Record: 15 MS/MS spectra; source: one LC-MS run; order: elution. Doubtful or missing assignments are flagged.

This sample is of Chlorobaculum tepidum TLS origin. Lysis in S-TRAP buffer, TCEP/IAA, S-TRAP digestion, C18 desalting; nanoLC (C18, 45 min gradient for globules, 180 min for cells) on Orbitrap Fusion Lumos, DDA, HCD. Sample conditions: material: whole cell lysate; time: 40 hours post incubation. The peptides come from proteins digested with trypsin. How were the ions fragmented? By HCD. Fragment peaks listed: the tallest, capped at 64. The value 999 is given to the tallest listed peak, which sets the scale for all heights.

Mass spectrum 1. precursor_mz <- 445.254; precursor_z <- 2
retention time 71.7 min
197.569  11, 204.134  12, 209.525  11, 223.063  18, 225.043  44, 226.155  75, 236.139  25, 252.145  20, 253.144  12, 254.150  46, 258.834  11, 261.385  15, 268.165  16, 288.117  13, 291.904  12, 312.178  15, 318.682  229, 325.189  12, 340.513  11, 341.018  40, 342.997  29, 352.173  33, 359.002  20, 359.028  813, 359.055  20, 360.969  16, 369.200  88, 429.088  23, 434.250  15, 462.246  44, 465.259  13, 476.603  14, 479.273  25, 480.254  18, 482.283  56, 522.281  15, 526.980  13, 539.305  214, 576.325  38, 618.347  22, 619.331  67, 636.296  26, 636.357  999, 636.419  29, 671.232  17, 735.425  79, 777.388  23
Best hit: GPVPGIGHR (near certain)
Precursor neutral mass: 888.493 Da
Residues the ladder does not order: G1-P2, H8-R9
Annotated peaks:
y6	636.357
y6^2	318.682
y5	539.305
y3	369.200
y7	735.425
a3	226.155
y6-NH3	619.331
y4	482.283
b3	254.150
internal PGIGH	462.246
y3-NH3	352.173
b3-H2O	236.139
internal PGI	268.165
y5-NH3	522.281
y2	312.178
y4-NH3	465.259
internal PGIG	325.189

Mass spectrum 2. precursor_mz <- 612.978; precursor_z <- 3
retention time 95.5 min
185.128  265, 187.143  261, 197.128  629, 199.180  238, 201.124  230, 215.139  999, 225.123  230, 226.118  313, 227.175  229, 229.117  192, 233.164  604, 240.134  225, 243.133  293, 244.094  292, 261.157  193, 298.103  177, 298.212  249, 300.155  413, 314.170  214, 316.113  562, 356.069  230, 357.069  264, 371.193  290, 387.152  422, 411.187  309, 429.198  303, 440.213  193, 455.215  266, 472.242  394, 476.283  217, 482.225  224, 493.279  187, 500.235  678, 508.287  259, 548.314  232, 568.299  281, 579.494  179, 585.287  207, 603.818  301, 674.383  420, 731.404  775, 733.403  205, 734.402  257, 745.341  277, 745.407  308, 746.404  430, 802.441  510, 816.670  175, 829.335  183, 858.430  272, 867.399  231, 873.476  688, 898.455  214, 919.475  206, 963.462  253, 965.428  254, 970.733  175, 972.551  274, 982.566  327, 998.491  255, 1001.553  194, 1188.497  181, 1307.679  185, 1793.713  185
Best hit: NEAGEYTVVAAGPTTSIR isolated at M+1 (very likely)
Precursor neutral mass: 1835.912 Da (M+1 peak)
Residues the ladder does not order: N1-E2, A3-V8, P13-T14, T15-R18
Annotated peaks:
y7	731.404
y9	873.476
y8	802.441
y6	674.383
b2	244.094
y10	972.551
y4	476.283
b3-NH3	298.103

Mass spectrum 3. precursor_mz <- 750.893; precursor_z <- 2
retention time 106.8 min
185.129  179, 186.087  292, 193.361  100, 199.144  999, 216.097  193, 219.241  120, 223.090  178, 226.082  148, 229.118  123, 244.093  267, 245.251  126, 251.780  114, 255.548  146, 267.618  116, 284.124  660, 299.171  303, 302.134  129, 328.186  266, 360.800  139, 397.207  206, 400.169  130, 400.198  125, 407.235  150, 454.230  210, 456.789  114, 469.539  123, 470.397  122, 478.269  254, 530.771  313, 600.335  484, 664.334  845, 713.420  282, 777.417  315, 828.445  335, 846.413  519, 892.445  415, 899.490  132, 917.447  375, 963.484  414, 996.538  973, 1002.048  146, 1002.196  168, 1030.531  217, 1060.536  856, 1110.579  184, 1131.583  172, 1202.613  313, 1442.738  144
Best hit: unassigned
Precursor neutral mass: 1499.771 Da

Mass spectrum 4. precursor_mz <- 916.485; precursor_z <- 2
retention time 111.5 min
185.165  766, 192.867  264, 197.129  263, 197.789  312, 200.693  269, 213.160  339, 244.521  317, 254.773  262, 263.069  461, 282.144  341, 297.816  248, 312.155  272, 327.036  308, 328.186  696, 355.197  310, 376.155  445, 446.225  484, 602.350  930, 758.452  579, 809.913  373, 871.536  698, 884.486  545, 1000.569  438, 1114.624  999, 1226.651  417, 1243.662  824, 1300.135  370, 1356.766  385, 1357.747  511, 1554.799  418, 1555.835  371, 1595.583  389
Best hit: VLDM(+15.99)LENEIRPGISTK isolated at M+1 (near certain)
Precursor neutral mass: 1830.955 Da (M+1 peak)
Residues the ladder does not order: V1-L2, M4-L5, P11-K16
Annotated peaks:
y10	1114.624
y6	602.350
y11	1243.662
a2	185.165
y8	871.536
b3	328.186
y7	758.452
internal DM(+15.99)	263.069
internal LDM(+15.99)	376.155
y9	1000.569
y11-NH3	1226.651
y14^2	809.913
b2	213.160
internal PGIS	355.197

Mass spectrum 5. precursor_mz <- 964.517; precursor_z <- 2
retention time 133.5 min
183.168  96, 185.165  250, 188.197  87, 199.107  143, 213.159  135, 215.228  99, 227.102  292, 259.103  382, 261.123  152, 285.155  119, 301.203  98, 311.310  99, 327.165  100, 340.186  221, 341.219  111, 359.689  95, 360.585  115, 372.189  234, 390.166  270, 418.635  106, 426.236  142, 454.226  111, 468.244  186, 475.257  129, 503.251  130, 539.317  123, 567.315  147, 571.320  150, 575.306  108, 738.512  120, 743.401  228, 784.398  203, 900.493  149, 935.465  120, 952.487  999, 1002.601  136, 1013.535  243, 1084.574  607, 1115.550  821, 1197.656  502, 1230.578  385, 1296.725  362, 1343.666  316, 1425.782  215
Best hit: YPELQVIAGNVATPEAVR isolated at M+1 (very likely)
Precursor neutral mass: 1927.019 Da (M+1 peak)
Residues the ladder does not order: Y1-P2, G9-V11, A12-T13, P14-R18
Annotated peaks:
y11	1084.574
y12	1197.656
y13	1296.725
b3	390.166
y10	1013.535
y7	743.401
internal PEL	340.186
internal PELQ	468.244
b2	261.123
y5	571.320
internal PELQV	567.315
b4	503.251
a4	475.257
internal NVA	285.155
internal LQV	341.219

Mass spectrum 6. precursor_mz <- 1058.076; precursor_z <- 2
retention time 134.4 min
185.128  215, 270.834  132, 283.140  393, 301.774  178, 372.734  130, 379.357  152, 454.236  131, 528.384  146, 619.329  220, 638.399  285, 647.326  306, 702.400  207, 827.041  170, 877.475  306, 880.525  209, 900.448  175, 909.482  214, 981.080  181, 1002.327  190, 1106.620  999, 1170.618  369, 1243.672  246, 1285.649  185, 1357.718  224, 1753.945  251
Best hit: AIIPANINHPEIEPM(+15.99)IIGR isolated at M+1 (toss-up)
Precursor neutral mass: 2114.137 Da (M+1 peak)
Annotated peaks:
y10-CH4SO	1106.620
b11	1170.618
y6-CH4SO	638.399
y11-CH4SO	1243.672
y12-CH4SO	1357.718
b2	185.128
y8-CH4SO	880.525
y6	702.400
y16-NH3^2	900.448

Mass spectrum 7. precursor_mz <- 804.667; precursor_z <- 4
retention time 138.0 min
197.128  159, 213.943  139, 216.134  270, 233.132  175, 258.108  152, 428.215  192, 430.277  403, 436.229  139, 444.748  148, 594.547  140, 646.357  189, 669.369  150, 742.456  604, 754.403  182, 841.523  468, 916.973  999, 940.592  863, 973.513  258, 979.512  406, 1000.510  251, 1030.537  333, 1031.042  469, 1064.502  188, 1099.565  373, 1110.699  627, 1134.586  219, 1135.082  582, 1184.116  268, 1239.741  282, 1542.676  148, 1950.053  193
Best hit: SKPSTM(+15.99)SLVAHNLPNNPPRWPEVTDVVGR isolated at M+1 (very likely)
Precursor neutral mass: 3214.639 Da (M+1 peak)
Residues the ladder does not order: S1-K2, P3-L8, A10-H11, P14-N16, P17-V23, T24-D25, V26-R29
Annotated peaks:
y16^2	916.973
y20^2+i	1135.082
y18^2+i	1031.042
y4	430.277
y18^2	1030.537
b2	216.134
y21^2	1184.116
y17^2	973.513
y27^3	1000.510
y20^2	1134.586
y6	646.357
y13^2	754.403
internal AHNL	436.229

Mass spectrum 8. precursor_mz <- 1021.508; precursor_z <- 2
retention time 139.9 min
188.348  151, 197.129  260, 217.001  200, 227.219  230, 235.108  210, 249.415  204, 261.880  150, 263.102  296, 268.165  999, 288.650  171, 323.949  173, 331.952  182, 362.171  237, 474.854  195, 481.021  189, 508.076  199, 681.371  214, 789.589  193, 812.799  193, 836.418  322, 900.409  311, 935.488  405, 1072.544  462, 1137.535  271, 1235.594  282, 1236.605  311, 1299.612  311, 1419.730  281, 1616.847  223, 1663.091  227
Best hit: FDVPVAIYHVSGEYAM(+15.99)VK isolated at M+1 (toss-up)
Precursor neutral mass: 2041.001 Da (M+1 peak)
Annotated peaks:
y10-CH4SO	1072.544
y9-CH4SO	935.488
y8-CH4SO	836.418
y8	900.409
y11	1299.612
b2	263.102
y13-CH4SO	1419.730
b3	362.171
a2	235.108

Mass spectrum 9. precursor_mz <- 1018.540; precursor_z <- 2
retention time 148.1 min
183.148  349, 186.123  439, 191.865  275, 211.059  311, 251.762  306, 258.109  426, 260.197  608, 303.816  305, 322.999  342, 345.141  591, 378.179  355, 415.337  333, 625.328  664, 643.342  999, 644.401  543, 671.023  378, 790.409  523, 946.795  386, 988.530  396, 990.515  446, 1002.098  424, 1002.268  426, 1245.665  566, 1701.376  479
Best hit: AGESGKLFGTVTAGDIAEALK isolated at M+1 (very likely)
Precursor neutral mass: 2035.065 Da (M+1 peak)
Residues the ladder does not order: A1-E3, G5-L7, G9-V11, T12-D15, I16-A19, L20-K21
Annotated peaks:
b7	643.342
b7-H2O	625.328
y2	260.197
b4	345.141
y13	1245.665
y6	644.401
b8	790.409
internal GK	186.123
b3	258.109
y10	988.530

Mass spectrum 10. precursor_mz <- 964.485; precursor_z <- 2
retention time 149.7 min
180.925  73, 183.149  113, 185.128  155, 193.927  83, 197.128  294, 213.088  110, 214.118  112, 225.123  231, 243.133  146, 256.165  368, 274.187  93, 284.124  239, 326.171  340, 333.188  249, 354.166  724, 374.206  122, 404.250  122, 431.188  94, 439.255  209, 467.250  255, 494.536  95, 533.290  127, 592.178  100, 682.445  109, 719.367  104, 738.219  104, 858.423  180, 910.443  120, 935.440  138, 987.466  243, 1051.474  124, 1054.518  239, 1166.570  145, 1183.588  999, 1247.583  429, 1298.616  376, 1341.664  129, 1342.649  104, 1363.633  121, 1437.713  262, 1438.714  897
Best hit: LAAAYPGVFQN(+0.98)LSFDSAR (toss-up)
Precursor neutral mass: 1926.955 Da
Annotated peaks:
y13	1438.714
b3	256.165
y3	333.188
b2	185.128
y12	1341.664
y8	910.443
internal AAA	214.118
y4-NH3	431.188

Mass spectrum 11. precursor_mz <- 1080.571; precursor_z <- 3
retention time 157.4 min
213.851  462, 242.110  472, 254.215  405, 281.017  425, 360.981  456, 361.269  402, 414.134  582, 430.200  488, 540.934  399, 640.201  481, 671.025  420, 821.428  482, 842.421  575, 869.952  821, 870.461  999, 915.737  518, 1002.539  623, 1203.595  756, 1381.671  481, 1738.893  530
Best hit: AKGLVGEVDNGYIAIPPGAGTEAQQLVETVNK isolated at M+1 (toss-up)
Precursor neutral mass: 3238.691 Da (M+1 peak)
Annotated peaks:
y17^2+i	870.461
y17^2	869.952
b12	1203.595
y17	1738.893
y16^2	821.428

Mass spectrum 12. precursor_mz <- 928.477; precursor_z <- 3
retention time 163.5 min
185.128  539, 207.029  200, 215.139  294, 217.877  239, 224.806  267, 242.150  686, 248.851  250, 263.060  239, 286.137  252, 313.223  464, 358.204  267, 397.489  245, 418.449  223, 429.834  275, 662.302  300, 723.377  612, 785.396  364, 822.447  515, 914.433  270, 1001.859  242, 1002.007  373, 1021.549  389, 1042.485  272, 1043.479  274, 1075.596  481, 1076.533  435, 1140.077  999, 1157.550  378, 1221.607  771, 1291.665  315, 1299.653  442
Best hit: ALGVYPFFRPIDDSEGPVVSFEGRK isolated at M+1 (very likely)
Precursor neutral mass: 2782.409 Da (M+1 peak)
Residues the ladder does not order: A1-L2, P6-D13, S14-E15, G16-V18, S20-K25
Annotated peaks:
y20^2	1140.077
y21^2	1221.607
b3	242.150
y6	723.377
b2	185.128
y7	822.447
y10	1075.596
y23^2	1299.653
y12	1291.665

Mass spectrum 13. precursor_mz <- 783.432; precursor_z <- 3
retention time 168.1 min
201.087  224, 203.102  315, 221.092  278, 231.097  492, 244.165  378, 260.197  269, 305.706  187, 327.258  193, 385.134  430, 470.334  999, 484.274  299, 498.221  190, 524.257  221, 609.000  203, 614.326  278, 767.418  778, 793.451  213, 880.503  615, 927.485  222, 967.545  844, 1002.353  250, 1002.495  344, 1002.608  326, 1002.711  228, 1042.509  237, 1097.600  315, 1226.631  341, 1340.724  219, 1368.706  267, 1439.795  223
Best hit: ISGLIDRGDVAEAAVISLWHPK isolated at M+1 (very likely)
Precursor neutral mass: 2347.274 Da (M+1 peak)
Residues the ladder does not order: I1-D9, V10-A11, S17-H20, P21-K22
Annotated peaks:
y6	767.418
y7	880.503
y2	244.165
b12	1226.631
b11	1097.600
b14	1368.706
b9	927.485
internal SLWH	524.257

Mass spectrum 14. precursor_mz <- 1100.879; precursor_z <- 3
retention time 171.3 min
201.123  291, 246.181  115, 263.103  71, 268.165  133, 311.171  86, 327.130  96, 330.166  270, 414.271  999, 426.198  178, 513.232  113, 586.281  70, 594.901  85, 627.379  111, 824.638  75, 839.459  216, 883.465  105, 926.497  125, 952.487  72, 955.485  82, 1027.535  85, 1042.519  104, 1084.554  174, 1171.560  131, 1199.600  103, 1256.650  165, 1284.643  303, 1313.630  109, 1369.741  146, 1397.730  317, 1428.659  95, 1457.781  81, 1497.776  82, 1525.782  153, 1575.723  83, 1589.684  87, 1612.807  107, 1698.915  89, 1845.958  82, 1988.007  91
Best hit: SLELAEGADRELLQSIFDNN(+0.98)GTSPDNVPAVK (very likely)
Precursor neutral mass: 3299.615 Da
Residues the ladder does not order: S1-L2, L4-R10, P24-D25, N26-V27, P28-A29, V30-K31
Annotated peaks:
y4	414.271
b13	1397.730
b12	1284.643
b2	201.123
b3	330.166
y8	839.459
internal PDNV	426.198
y11	1084.554
a12	1256.650
b14	1525.782
internal VPA	268.165
b11	1171.560
y9	926.497
y2	246.181
y6	627.379
y13	1313.630
b15	1612.807
b10	1042.519
y12	1199.600
internal PDN	327.130
y14	1428.659
b18	1988.007
internal NVP	311.171
y10	1027.535
y15	1575.723
internal FD	263.103
b11^2	586.281

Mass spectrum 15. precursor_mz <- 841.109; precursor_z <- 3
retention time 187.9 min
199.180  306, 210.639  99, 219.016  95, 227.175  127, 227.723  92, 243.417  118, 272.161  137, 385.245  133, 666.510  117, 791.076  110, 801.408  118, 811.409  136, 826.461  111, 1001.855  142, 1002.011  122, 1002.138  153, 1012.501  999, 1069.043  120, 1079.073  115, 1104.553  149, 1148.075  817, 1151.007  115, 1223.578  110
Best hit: IISALPAYSLAELLQDELPEASR, carrying a sodium ion in place of a proton (+21.982 Da) at an undetermined site (toss-up)
Precursor neutral mass: 2520.305 Da
Annotated peaks:
y18^2	1012.501
y21^2	1148.075
a2	199.180
y20^2	1104.553
internal ISA	272.161
b4	385.245
b2	227.175
y19^2	1069.043
y7	801.408